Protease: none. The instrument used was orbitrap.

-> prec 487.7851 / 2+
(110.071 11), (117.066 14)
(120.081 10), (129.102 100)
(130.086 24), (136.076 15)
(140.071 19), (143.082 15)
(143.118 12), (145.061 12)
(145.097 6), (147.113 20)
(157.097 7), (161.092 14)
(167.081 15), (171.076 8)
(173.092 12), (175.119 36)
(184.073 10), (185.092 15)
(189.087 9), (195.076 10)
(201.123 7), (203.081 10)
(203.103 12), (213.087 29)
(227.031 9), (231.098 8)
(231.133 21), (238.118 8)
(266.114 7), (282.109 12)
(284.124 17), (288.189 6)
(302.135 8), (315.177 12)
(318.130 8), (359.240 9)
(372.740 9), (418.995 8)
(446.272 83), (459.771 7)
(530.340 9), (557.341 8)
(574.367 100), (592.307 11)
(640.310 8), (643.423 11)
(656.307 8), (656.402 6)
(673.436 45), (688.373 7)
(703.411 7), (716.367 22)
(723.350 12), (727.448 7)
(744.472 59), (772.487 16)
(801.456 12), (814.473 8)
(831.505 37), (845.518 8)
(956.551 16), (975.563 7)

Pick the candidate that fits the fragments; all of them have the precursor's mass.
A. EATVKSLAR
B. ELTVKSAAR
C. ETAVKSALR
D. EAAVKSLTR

Candidate C. Matched b and y ions stand at 7 for A, 2 for B, 10 for C and 2 for D.

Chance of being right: 99%
Peak identities: 145.097 (internal TA-CO) | 173.092 (internal TA) | 175.119 (y1+) | 203.103 (a2+) | 213.087 (b2-H2O+) | 231.098 (b2+) | 284.124 (b3-H2O+) | 302.135 (b3+) | 359.240 (y3+) | 372.740 (y7++) | 446.272 (y4+) | 557.341 (y5-NH3+) | 574.367 (y5+) | 656.402 (y6-NH3+) | 673.436 (y6+) | 727.448 (y7-NH3+) | 744.472 (y7+) | 845.518 (y8+)